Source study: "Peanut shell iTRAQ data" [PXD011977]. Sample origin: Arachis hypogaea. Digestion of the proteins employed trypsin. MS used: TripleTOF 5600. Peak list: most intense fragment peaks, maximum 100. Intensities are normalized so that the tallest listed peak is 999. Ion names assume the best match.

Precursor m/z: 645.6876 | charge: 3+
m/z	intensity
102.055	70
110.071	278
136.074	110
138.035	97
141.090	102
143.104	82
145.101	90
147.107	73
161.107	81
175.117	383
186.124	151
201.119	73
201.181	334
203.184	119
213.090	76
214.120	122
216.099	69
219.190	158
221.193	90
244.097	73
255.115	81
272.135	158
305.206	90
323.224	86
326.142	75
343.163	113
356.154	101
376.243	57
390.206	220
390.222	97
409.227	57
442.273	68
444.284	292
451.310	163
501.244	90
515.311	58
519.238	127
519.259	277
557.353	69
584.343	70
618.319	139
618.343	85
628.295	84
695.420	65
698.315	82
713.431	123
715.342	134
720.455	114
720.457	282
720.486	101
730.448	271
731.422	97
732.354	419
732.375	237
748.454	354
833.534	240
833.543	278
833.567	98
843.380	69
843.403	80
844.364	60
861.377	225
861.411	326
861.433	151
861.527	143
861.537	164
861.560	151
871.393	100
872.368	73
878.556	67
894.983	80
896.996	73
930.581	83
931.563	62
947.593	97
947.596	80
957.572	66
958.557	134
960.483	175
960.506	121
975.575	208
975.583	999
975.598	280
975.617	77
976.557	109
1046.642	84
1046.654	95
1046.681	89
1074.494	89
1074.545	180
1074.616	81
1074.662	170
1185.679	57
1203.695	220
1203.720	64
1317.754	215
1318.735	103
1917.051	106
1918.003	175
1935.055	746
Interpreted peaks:
- 975.58: b6
- 1935.06: precursor
- 732.35: y6
- 175.12: y1
- 748.45: b4
- 861.41: y7
- 833.54: a5
- 519.26: y4
- 730.45: b4-H2O
- 1203.70: b8
- 390.21: y3
- 1317.75: b9
- 960.48: y8
- 1074.66: b7
- 861.54: b5
- 272.14: y2-NH3
- 618.32: y5
- 715.34: y6-NH3
- 958.56: b6-NH3
- 343.16: internal NVE
- 731.42: b4-NH3
- 947.59: a6
- 1046.65: a7
- 501.24: y4-H2O
- 843.40: y7-H2O
- 102.06: imm(E)
- 957.57: b6-H2O
- 844.36: y7-NH3
- 1185.68: b8-H2O
Ranking:
* [+304.2054]-RLSSINVENVETNR (very high, 99%)
Modified residues: an iTRAQ 8-plex tag on the N-terminus
Theoretical neutral mass: 1934.0488 Da
Error: -4.0 ppm
Share of listed intensity explained: 44%
Bonds covered: 9 of 13
Protein's organism: Arachis hypogaea
Order taken from the database: R1-S4, T12-N13